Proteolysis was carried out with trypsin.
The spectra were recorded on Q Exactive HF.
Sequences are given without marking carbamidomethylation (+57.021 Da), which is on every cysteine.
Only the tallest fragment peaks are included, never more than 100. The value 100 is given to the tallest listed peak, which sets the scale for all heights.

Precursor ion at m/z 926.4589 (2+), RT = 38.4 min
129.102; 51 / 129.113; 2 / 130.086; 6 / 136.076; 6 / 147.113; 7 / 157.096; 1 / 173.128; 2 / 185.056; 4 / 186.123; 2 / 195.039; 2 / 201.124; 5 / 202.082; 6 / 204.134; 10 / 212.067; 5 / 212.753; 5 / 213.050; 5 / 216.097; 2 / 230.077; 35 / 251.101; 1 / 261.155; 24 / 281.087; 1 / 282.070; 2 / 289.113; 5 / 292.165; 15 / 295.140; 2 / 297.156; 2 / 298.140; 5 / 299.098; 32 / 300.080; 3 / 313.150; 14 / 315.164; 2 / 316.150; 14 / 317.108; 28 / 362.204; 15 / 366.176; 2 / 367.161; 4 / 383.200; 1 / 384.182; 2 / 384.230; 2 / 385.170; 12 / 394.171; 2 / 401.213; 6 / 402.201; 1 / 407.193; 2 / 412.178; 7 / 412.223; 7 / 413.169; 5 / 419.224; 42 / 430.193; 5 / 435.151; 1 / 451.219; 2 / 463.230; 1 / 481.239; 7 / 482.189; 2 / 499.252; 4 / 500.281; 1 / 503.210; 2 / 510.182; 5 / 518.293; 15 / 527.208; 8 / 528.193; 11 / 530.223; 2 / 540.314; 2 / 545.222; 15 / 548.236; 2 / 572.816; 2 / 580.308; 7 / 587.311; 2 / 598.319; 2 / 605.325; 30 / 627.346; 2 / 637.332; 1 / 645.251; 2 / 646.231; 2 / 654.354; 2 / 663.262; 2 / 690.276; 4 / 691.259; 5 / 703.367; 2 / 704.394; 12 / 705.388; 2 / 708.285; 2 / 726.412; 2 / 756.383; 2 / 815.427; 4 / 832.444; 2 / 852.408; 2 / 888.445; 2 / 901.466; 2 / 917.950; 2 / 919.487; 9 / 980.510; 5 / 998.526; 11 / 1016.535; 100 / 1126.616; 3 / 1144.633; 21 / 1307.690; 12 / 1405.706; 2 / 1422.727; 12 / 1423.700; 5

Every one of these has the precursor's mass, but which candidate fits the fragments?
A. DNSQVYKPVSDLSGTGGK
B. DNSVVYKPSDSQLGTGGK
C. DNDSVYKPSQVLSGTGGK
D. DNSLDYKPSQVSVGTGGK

D - DNSLDYKPSQVSVGTGGK. Matched ions (b and y): 7 for A, 7 for B, 6 for C and 21 for D.

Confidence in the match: very high, 99%
Annotation: 147.11: y1, 204.13: y2, 261.16: y3, 362.20: y4, 419.22: y5, 518.29: y6, 605.33: y7, 704.39: y8, 832.44: y9, 919.49: y10, 1016.54: y11, 1144.63: y12, 572.82: y12^2+, 1307.69: y13, 654.35: y13^2+, 1422.73: y14, 230.08: b2, 317.11: b3, 430.19: b4, 545.22: b5, 708.29: b6, 129.10: y1-18, 130.09: y1-17, 186.12: y2-18, 401.21: y5-18, 402.20: y5-17, 500.28: y6-18, 587.31: y7-18, 815.43: y9-17, 901.47: y10-18, 998.53: y11-18, 1126.62: y12-18, 1405.71: y14-17, 212.07: b2-18, 213.05: b2-17, 299.10: b3-18, 300.08: b3-17, 412.18: b4-18, 413.17: b4-17, 527.21: b5-18, 528.19: b5-17, 690.28: b6-18, 691.26: b6-17, 202.08: a2, 289.11: a3, 917.95: parent-17^2+, 157.10: internal VG, 173.13: internal SL-28, 201.12: internal SL, 216.10: internal SQ, 292.17: internal YK, 295.14: internal PSQ-18, 297.16: internal NSL-18, 298.14: internal SLD-18, 313.15: internal PSQ, 315.16: internal NSL, 316.15: internal SLD, 407.19: internal DYK, 499.25: internal PSQVS, 598.32: internal PSQVSV, 136.08: imm Y